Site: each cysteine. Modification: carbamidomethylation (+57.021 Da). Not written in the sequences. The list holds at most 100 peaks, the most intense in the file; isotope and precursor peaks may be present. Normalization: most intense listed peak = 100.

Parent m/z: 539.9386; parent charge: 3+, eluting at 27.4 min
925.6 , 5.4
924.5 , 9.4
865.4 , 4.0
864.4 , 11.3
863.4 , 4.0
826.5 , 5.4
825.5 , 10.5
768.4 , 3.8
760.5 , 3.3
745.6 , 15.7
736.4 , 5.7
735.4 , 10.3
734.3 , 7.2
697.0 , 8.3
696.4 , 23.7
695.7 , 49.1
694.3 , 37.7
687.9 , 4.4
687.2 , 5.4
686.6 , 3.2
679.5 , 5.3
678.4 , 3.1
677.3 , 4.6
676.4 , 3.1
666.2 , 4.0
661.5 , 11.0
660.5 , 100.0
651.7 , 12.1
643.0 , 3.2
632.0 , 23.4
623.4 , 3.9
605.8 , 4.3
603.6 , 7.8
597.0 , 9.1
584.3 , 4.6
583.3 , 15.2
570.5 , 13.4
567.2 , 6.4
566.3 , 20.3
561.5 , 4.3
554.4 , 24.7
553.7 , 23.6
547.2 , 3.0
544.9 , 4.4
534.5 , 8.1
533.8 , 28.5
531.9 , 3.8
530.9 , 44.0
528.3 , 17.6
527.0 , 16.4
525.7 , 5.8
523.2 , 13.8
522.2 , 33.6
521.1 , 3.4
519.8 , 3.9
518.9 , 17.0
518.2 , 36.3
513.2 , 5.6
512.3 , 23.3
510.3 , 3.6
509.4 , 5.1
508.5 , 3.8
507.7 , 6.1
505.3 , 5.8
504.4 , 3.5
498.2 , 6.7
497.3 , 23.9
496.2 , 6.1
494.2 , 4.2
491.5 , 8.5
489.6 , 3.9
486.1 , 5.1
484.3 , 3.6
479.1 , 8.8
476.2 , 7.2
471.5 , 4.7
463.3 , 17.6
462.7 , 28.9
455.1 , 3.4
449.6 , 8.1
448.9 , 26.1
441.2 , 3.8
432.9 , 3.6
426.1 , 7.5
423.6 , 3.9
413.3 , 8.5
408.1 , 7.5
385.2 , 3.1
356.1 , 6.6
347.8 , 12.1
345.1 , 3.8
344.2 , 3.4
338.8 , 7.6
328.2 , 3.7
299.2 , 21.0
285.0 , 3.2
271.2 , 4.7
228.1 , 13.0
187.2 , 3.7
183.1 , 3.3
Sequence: GAVAGGVAGQGVQSAM[+15.9949]NK - 0.99
Elemental formula: C65H112N22O24S
Calculated monoisotopic mass: 1616.7941 Da
Mass error: -0.1 ppm
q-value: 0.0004
From protein: Outer membrane lipoprotein SlyB (slyB, P0A906)
Species: Escherichia coli
Specificity: one end was not made by the enzyme
Residues whose order the peaks leave open: G1-A2, G6-V7, G9-Q10, M16-K18
Fragment annotation: 408.1 (y3 +M[+15.9949]NK), 479.1 (y4 +A), 566.3 (y5 +S), 694.3 (y6 +Q), 347.8 (y6^2), 518.2 (y10^2), 553.7 (y11^2 +A), 632.0 (y13^2 +GV), 660.5 (y14^2 +G), 695.7 (y15^2 +A), 745.6 (y16^2 +V), 228.1 (b3 +GAV), 299.2 (b4 +A), 356.1 (b5 +G), 512.3 (b7 +GV), 583.3 (b8 +A), 768.4 (b10 +GQ), 825.5 (b11 +G), 924.5 (b12 +V), 462.7 (b12^2), 527.0 (b13^2 +Q), 570.5 (b14^2 +S), 494.2 (b7-H2O), 597.0 (b15-H2O^2), 413.3 (b6 or b11^2), 513.2 (b7+i), 567.2 (y5+i), 584.3 (b8+i), 826.5 (b11+i), 925.6 (b12+i)

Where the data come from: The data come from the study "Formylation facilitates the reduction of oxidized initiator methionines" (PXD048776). Material from Escherichia coli was analysed. Sample details: method: C18 nanoLC, Orbitrap Fusion Lumos, positive mode, DDA CID. Digestion protease: trypsin. Method used for fragmentation: CID. Fragment m/z values are accurate only to about 0.5.